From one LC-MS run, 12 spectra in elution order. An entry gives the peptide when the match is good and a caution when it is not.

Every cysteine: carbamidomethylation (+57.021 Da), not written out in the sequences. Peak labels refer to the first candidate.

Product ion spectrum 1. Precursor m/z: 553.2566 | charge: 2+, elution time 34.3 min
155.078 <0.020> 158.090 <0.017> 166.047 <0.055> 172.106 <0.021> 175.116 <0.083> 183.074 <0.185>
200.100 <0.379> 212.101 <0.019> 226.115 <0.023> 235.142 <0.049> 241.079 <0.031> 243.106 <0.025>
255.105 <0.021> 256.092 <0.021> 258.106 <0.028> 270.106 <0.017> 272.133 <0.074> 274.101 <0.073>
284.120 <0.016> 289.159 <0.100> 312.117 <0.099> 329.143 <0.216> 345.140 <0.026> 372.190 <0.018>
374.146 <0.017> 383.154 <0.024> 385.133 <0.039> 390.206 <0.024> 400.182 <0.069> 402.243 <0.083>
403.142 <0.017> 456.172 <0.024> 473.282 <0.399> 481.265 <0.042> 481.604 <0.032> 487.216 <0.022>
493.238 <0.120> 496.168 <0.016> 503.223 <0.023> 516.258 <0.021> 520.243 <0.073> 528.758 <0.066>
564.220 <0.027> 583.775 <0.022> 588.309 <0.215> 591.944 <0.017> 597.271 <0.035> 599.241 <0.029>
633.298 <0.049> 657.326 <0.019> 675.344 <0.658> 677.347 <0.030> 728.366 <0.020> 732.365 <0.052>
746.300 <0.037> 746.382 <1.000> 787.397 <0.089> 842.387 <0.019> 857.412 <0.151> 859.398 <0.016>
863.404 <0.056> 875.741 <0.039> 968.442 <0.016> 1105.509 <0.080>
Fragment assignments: 289.159 [y3]; 175.116 [y1]; 272.133 [y3-NH3]; 863.404 [y8]; 732.365 [y7]; 633.298 [y6]; 243.106 [b2]; 390.206 [y4]; 487.216 [y5-H2O]; 372.190 [y4-H2O]; 374.146 [b3]; 158.090 [y1-NH3]
Ranking:
1. NQMVQDTGGR | 0.90
Elemental formula: C42H72N16O17S | Precursor mass error: +0.4 ppm | Explained intensity: 10%

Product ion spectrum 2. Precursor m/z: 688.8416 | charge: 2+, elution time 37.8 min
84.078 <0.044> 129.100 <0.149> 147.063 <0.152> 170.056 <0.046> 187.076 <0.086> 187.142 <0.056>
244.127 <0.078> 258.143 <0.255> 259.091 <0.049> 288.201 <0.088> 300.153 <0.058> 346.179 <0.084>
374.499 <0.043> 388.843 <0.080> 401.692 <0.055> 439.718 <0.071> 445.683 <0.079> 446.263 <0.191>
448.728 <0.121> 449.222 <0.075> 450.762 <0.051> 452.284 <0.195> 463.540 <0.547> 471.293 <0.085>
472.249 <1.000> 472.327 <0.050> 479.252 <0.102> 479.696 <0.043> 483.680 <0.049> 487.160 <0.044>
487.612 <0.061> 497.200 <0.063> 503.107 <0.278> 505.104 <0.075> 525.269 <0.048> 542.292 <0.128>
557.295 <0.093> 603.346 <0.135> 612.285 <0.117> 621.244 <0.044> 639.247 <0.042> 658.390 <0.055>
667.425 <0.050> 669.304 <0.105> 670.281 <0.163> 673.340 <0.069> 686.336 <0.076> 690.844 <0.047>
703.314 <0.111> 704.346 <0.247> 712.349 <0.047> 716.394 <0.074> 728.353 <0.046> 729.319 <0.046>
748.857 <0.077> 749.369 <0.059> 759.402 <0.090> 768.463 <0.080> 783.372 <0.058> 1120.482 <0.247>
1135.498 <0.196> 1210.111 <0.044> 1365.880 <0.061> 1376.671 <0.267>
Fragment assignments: 1376.671 [precursor]; 258.143 [y2-H2O]; 704.346 [y6]; 1135.498 [y10]; 446.263 [y4]; 542.292 [b5]; 557.295 [y5-H2O]; 686.336 [y6-H2O]; 673.340 [b6]; 401.692 [b7²⁺]; 525.269 [b5-NH3]
Ranking:
1. IKGENMEEAVEK | 0.90
Elemental formula: C57H97N15O22S | Precursor mass error: +2.4 ppm | Explained intensity: 22%

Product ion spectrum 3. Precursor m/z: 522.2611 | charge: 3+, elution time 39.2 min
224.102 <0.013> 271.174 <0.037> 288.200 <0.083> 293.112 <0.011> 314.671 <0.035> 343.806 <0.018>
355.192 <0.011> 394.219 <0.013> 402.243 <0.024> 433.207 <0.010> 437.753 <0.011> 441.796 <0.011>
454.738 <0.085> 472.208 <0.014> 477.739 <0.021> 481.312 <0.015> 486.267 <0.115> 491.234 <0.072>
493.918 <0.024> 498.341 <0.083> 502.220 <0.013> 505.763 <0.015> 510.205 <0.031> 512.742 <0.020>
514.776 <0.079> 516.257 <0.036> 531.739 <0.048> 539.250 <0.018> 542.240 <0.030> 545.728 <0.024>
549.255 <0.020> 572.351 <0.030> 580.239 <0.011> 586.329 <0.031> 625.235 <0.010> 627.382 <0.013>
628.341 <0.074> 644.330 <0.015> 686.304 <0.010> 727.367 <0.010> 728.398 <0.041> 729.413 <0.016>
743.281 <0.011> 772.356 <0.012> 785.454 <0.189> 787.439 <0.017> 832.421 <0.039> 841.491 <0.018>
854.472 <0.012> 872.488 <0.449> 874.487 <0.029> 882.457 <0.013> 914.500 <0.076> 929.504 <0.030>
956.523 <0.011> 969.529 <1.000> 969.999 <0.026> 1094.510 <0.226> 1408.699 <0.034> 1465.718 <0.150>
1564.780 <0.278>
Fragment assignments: 1564.780 [precursor]; 1465.718 [y17]; 728.398 [y8]; 516.257 [precursor-H2O³⁺]; 1408.699 [y16]; 586.329 [y6]; 841.491 [y9]; 472.208 [b7]; 956.523 [y10]
Ranking:
1. VGGSGGGHDIAAGGSIPR | 0.90
Elemental formula: C64H105N23O23 | Precursor mass error: -8.9 ppm | Explained intensity: 16%

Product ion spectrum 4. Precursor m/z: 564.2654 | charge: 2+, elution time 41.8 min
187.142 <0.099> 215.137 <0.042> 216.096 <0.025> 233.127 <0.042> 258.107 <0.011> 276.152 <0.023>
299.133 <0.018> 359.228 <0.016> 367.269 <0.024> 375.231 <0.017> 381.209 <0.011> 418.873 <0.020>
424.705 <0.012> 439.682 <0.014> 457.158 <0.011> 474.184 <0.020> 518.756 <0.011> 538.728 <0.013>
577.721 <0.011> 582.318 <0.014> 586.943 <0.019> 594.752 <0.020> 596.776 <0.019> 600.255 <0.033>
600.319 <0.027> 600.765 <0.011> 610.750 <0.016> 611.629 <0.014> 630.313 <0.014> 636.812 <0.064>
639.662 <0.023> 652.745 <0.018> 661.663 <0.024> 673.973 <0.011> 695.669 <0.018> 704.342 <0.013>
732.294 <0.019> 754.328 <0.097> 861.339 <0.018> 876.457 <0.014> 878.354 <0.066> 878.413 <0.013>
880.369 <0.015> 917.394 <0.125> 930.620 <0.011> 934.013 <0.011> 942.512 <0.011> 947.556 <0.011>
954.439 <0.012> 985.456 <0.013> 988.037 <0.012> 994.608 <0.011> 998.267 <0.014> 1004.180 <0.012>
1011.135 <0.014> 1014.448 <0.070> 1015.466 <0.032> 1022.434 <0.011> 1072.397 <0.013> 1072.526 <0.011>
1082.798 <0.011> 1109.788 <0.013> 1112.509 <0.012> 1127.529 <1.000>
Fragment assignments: 1127.529 [precursor]; 917.394 [y7]; 754.328 [y6]; 1014.448 [y8]; 276.152 [y2]
Ranking:
1. IPYYGEEEK | 0.90
Elemental formula: C52H74N10O18 | Precursor mass error: -1.8 ppm | Explained intensity: 53%

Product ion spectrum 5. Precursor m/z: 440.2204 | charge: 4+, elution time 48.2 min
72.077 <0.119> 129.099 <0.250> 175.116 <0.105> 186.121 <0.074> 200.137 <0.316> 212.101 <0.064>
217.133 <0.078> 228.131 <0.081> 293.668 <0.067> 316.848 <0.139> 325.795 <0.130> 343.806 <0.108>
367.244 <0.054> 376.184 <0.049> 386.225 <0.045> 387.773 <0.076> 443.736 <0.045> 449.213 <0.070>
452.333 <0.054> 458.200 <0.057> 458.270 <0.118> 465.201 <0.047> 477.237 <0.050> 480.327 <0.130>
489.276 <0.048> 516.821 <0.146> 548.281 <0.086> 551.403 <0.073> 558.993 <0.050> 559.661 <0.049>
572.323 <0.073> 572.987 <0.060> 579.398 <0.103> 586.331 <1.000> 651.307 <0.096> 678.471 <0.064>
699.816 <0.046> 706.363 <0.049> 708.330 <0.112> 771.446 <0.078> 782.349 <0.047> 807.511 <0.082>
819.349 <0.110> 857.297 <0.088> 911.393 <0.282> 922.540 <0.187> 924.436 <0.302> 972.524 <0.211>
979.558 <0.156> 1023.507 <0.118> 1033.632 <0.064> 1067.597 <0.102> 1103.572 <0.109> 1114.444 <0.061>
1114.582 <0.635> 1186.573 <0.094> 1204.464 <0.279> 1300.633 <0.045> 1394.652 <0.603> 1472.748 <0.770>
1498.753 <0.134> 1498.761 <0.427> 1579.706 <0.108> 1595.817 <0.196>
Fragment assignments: 1498.753 [y13]; 458.200 [b4]; 1300.633 [y11]
Ranking:
1. VCPTHMDDLAETLKK | 0.60

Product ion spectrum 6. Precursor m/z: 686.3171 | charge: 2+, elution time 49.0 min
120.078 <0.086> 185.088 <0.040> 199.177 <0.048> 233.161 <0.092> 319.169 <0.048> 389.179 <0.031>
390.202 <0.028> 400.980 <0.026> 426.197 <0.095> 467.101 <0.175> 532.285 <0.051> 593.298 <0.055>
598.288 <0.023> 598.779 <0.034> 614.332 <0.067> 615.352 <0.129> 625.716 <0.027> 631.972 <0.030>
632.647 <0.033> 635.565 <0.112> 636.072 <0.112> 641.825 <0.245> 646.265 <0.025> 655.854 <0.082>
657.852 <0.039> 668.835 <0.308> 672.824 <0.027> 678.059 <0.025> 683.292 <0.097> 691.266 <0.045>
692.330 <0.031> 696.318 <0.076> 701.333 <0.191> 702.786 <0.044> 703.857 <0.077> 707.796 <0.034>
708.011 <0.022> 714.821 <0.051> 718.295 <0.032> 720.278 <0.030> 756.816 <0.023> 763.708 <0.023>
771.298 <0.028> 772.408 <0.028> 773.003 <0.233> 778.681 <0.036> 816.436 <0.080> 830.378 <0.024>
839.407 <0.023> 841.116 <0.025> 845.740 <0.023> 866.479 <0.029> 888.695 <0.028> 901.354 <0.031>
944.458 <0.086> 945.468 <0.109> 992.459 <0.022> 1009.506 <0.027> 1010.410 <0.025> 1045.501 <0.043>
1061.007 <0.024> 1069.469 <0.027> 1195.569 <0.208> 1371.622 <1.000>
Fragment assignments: 1371.622 [precursor]; 120.078 [imm(F)]; 944.458 [y8]; 1045.501 [y9]; 772.408 [y6]
Ranking:
1. DPNTGDSFIYSR | 0.90
Elemental formula: C59H86N16O22 | Precursor mass error: +6.8 ppm | Explained intensity: 25%

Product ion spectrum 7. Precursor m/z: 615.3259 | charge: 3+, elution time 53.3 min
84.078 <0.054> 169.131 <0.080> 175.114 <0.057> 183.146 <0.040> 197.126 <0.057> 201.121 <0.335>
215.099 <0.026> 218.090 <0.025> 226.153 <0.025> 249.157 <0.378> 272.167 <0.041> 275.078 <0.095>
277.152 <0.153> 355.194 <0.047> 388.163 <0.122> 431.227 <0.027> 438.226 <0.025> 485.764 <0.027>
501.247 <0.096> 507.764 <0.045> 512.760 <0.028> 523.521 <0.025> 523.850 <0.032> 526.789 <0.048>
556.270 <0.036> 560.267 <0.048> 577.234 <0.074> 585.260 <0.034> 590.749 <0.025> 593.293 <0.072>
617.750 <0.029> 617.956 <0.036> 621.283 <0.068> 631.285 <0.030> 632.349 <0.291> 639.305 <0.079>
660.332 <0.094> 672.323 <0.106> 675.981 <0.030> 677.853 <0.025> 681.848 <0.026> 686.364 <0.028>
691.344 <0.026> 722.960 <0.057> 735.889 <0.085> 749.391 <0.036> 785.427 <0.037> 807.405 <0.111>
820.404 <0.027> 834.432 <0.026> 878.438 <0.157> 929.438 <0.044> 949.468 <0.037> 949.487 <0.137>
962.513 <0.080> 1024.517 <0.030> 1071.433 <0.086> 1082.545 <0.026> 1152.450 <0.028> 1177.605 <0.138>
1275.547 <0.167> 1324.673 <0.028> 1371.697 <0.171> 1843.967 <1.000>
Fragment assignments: 1843.967 [precursor]; 249.157 [a2]; 1371.697 [y11]; 277.152 [b2]; 735.889 [y12²⁺]; 355.194 [y3-H2O]; 686.364 [y11²⁺]; 226.153 [y2-H2O]; 677.853 [y11-NH3²⁺]
Ranking:
1. YIPVEEEKLQEIEPK | 0.60

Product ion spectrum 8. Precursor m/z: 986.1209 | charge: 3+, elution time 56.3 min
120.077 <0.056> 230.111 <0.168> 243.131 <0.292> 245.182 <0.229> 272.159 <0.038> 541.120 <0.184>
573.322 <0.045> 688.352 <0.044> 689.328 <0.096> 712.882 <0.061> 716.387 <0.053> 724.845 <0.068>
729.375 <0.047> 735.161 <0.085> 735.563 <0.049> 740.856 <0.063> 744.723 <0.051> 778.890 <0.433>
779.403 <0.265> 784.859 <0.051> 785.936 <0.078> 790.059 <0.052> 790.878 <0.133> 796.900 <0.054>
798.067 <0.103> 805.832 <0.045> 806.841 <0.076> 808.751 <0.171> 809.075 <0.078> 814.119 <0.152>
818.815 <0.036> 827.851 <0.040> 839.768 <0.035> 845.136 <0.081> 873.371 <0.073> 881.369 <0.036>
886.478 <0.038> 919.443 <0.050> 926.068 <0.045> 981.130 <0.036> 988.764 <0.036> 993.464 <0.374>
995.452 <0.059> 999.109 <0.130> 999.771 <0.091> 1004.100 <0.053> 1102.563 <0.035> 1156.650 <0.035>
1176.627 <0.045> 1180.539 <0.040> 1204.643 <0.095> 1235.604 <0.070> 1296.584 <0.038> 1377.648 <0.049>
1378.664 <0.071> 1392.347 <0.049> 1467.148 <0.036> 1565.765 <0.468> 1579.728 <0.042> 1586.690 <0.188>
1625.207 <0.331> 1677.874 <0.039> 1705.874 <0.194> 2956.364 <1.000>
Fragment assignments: 689.328 [y12²⁺]; 1377.648 [y12]; 573.322 [y5]; 688.352 [y6]
Ranking:
1. LQSQYNEQLMEQSPETAQYDPDLTK | 0.60

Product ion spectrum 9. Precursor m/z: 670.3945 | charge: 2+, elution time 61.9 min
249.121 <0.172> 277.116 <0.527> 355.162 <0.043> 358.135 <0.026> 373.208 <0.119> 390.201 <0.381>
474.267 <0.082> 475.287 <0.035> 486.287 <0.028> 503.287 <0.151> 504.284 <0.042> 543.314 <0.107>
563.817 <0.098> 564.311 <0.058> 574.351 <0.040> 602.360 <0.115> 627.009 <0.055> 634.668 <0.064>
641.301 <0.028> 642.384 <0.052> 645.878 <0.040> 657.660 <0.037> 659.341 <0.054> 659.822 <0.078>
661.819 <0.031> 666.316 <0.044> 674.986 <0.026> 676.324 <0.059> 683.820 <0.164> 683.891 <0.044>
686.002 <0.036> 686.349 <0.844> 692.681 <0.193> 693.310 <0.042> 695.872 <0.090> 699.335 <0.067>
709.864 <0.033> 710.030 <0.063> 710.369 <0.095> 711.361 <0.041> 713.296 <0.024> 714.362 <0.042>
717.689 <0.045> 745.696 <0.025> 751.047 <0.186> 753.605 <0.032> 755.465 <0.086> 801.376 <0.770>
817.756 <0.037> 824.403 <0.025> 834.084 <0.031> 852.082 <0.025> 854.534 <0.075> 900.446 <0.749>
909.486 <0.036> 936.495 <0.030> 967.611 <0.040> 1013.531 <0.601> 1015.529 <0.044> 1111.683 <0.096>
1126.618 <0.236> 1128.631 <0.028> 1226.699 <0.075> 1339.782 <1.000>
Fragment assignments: 1339.782 [precursor]; 373.208 [y3]; 543.314 [y5]; 755.465 [y7]; 854.534 [y8]; 1226.699 [y12]; 642.384 [y6]; 355.162 [b4-H2O]; 967.611 [y9]; 486.287 [y4]
Ranking:
1. IDGSIVLVGLPEK | 0.90
Elemental formula: C61H106N14O19 | Precursor mass error: -1.1 ppm | Explained intensity: 19%

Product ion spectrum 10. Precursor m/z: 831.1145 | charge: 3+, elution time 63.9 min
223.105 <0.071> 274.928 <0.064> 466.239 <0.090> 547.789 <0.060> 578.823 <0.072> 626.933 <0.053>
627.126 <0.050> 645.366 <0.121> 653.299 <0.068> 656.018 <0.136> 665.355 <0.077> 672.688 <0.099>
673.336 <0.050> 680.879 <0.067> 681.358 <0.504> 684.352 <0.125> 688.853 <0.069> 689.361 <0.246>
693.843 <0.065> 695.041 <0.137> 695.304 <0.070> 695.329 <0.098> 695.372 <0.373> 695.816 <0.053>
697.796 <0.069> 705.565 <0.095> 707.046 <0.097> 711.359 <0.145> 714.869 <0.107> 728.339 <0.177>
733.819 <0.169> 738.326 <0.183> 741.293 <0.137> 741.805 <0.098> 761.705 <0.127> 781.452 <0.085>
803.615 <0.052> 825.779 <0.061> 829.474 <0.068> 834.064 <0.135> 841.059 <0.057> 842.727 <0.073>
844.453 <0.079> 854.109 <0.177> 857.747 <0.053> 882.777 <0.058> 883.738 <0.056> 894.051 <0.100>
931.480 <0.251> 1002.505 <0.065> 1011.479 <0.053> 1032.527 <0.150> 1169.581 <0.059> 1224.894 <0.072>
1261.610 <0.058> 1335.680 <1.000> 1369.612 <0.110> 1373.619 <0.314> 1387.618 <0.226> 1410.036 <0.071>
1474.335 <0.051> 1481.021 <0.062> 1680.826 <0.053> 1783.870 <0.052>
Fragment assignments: 931.480 [y8]; 689.361 [b6]; 1032.527 [y9]; 645.366 [b11²⁺]; 466.239 [y8²⁺]; 829.474 [b15²⁺]; 680.879 [b12²⁺]
Ranking:
1. FLEEVAKPVYLAVTPNTEITEK | 0.90
Elemental formula: C115H183N25O36 | Precursor mass error: -1.6 ppm | Explained intensity: 13%

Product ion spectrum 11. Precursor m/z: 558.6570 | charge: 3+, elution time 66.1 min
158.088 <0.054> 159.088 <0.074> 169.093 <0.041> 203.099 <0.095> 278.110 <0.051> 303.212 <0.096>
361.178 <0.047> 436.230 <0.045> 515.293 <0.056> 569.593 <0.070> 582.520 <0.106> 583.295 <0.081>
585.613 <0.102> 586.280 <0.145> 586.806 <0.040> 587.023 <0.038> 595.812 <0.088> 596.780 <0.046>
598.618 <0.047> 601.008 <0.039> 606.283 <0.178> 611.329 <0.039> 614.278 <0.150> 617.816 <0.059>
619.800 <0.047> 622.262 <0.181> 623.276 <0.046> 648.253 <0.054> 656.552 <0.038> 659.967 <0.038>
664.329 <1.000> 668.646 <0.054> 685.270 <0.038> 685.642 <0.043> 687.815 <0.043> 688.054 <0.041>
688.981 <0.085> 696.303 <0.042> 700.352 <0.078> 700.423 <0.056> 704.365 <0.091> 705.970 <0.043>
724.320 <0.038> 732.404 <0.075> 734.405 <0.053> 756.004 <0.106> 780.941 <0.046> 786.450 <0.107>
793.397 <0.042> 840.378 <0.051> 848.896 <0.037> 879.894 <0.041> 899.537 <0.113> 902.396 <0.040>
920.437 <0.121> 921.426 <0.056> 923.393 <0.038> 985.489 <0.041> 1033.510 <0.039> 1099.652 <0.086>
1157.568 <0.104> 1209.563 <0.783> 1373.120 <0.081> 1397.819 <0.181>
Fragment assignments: 1397.819 [y13]; 899.537 [y8]; 786.450 [y7]; 303.212 [y2]; 1099.652 [y10]; 515.293 [y4]; 780.941 [y14²⁺]
Ranking:
1. IYNAISLISALPDKR | 0.90
Elemental formula: C76H128N20O22 | Precursor mass error: -1.2 ppm | Explained intensity: 11%

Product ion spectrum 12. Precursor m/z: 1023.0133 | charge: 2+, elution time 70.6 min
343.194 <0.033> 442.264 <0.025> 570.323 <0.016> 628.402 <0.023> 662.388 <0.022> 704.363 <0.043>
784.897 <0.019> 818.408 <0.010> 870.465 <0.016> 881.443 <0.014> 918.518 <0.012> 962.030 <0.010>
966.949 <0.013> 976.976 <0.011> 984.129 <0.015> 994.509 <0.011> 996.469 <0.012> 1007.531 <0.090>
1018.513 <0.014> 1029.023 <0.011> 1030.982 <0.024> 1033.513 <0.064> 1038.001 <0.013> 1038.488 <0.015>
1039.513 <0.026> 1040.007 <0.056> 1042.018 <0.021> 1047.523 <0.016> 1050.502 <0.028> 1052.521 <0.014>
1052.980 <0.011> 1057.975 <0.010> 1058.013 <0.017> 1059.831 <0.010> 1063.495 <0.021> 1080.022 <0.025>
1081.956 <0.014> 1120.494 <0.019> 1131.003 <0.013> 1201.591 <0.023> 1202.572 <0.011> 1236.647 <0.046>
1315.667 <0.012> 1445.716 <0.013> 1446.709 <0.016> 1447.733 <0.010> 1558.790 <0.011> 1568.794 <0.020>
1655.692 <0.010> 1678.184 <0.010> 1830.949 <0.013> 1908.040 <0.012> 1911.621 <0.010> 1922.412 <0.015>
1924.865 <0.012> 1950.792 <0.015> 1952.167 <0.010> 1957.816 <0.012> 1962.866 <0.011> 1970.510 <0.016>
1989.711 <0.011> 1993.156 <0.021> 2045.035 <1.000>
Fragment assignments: 2045.035 [precursor]; 1007.531 [b9]; 1201.591 [y10]; 662.388 [y6-H2O]; 1446.709 [b13-H2O]; 1445.716 [y12]; 1558.790 [y13]
Ranking:
1. NTGLTIMIYDNEVYGLTK | 0.60

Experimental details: Sample species: Cuniculiplasma divulgatum. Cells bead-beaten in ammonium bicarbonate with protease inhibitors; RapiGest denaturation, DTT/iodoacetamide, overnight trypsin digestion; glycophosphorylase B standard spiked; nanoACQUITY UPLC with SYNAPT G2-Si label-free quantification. Experimental condition: strain: S5 (JCM 30642T); material: cells; medium: modified DSMZ medium 88. Digestion: trypsin.